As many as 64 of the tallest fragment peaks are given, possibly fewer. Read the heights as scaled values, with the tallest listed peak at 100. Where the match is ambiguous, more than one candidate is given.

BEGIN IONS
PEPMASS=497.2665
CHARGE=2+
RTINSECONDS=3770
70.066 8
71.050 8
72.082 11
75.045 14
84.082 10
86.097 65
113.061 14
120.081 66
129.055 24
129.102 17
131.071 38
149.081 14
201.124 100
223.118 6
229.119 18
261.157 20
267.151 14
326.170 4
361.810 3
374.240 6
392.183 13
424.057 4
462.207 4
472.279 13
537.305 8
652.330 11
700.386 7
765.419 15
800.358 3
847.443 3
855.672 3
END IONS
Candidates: {"DIIDYINK": "99%"}
Monoisotopic mass: 992.5179 Da | Matched intensity: 52% | Bonds covered: 5 of 7 | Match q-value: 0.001 | From protein: Mitochondrial-processing peptidase subunit beta, putative (PF3D7_0933600, Q8I2I2) | Location: 209-216 | Neutral mass: 992.518 Da | Residues whose order the peaks leave open: D1-I2, N7-K8
Peak labels:
* 261.16 = y2
* 374.24 = y3
* 537.31 = y4
* 652.33 = y5
* 765.42 = y6
* 229.12 = b2
* 129.10 = y1-H2O
* 201.12 = a2
* 392.18 = internal IDY
* 84.08 = immonium K-NH3
* 86.10 = immonium L/I

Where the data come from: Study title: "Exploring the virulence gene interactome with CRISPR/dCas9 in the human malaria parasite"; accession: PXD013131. The sample analysed here came from Plasmodium falciparum 3D7. Conditions of this sample: strain: 3D7. Digestion was done with trypsin. Note that the data were acquired on Q Exactive HF-X with HCD fragmentation.